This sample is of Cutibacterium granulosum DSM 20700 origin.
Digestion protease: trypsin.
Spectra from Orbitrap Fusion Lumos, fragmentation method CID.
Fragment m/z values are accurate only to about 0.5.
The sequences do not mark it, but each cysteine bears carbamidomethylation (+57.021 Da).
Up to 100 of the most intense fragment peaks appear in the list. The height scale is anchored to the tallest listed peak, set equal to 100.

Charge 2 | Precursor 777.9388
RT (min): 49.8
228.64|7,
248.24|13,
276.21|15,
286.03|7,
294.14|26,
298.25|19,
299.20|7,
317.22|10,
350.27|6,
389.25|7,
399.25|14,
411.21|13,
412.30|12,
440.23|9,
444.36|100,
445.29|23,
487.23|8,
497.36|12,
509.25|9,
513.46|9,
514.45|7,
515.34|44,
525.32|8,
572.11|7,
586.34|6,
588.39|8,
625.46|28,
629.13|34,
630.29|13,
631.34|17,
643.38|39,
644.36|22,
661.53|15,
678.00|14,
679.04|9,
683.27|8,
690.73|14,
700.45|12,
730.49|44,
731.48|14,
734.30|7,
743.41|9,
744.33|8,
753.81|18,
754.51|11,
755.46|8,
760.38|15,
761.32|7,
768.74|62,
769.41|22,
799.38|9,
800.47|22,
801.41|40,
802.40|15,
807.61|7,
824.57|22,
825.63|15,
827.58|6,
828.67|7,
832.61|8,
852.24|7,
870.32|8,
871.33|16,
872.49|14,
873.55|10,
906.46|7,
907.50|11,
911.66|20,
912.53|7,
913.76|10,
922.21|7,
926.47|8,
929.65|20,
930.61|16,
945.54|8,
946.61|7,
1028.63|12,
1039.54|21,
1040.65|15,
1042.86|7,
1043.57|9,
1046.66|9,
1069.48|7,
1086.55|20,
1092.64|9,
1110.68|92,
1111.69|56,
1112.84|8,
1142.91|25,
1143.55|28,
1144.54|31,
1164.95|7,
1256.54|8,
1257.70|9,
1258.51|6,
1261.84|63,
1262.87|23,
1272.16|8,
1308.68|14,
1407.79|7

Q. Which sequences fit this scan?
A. GVHPGSILAITFTNK [confident, 98%]

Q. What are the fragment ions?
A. 276.21 (b3-H2O); 294.14 (b3); 509.25 (y4); 743.41 (b8-H2O); 768.74 (p-H2O²⁺); 832.61 (b9); 907.50 (y8); 945.54 (b10); 1028.63 (b11-H2O); 1046.66 (b11); 1261.84 (y12); 1262.87 (y12 isotope)

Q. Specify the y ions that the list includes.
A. y4, y8 and y12.

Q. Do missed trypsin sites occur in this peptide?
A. Zero missed sites.

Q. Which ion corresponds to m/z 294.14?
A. The ion at m/z 294.14 is b3, corresponding to the first 3 residues (GVH), charge 1+.

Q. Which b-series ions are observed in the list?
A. b3, b9, b10 and b11.